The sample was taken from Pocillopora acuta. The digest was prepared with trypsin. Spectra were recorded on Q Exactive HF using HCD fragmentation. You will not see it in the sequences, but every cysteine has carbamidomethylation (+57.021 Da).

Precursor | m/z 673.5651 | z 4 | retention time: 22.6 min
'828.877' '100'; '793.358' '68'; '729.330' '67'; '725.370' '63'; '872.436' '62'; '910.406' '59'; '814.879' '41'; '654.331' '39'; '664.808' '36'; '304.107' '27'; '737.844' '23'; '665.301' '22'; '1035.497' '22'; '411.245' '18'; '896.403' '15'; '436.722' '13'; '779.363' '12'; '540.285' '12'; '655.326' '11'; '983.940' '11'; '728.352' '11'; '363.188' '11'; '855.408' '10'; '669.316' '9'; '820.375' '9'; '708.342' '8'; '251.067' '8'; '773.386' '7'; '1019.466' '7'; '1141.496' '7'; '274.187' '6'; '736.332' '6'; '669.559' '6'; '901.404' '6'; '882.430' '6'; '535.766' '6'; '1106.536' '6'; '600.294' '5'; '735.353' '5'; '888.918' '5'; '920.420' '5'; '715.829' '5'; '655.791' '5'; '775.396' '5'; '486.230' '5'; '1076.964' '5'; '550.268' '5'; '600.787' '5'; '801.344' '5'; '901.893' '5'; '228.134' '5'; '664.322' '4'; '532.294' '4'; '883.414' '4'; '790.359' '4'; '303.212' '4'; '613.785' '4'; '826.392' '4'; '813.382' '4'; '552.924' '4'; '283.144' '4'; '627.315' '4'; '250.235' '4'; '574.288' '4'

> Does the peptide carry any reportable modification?
None.

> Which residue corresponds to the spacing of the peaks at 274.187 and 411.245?
Gap: 137.058 | Match: histidine (H) | Residue mass: 137.059

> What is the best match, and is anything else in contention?
- AREELEARDEEEQAYFANEHVR	99%

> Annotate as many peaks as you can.
274.187 y_2; 363.188 y_6^2; 411.245 y_3; 436.722 y_7^2; 486.230 b_4; 535.766 b_9^2; 540.285 y_4; 552.924 b_14^3; 654.331 y_5; 664.808 b_11^2; 669.316 parent-NH3^4; 708.342 y_6-NH3; 725.370 y_6; 728.352 b_6; 729.330 b_12^2; 737.844 y_12-H2O^2; 793.358 b_13^2; 828.877 b_14^2; 855.408 y_7-NH3; 872.436 y_7; 901.404 b_15-H2O^2; 901.893 b_15-NH3^2; 910.406 b_15^2; 983.940 b_16^2; 1019.466 b_17^2; 1035.497 y_8; 1106.536 y_9

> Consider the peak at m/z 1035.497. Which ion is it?
Ion y_8 is the peak at m/z 1035.497: the last 8 residues (YFANEHVR), charge 1+.

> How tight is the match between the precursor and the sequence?
Calc. m/z 673.5653, error -0.3 ppm.